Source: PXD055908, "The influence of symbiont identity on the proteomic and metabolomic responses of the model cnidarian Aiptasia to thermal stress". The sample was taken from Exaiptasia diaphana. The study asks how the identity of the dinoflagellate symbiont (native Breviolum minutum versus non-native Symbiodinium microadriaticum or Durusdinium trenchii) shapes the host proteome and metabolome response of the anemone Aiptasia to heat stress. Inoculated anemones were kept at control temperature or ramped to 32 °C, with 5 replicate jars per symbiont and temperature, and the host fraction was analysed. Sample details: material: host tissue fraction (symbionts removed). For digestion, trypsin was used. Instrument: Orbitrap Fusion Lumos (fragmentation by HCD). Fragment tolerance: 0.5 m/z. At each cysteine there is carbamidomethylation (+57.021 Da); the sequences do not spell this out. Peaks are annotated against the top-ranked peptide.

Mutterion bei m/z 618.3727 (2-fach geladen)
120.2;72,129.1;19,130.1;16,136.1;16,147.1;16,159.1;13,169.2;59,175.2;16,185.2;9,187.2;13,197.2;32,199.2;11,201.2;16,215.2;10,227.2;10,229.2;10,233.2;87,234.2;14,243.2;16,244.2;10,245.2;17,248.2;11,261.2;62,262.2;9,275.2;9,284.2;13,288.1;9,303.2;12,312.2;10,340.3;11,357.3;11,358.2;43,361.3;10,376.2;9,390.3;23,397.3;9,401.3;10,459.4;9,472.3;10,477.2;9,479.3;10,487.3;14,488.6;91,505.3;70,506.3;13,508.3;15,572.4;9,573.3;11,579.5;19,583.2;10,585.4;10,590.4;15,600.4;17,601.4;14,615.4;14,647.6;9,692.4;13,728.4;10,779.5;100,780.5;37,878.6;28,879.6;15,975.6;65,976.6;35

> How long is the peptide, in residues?
11 amino acid residues.

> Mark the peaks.
147.1 y1 +K, 248.2 y2 +T, 361.3 y3 +L, 508.3 y4 +F, 579.5 y5 +A, 692.4 y6 +L, 779.5 y7 +S, 390.3 y7^2+, 878.6 y8 +V, 975.6 y9 +P, 488.6 y9^2+, 261.2 b2 +FL, 358.2 b3 +P, 728.4 b7, 129.1 y1-18, 243.2 b2-18, 340.3 b3-18, 233.2 a2, 780.5 y7 M+1, 879.6 y8 M+1, 976.6 y9 M+1

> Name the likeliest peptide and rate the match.
FLPVSLAFLTK, probability 0.99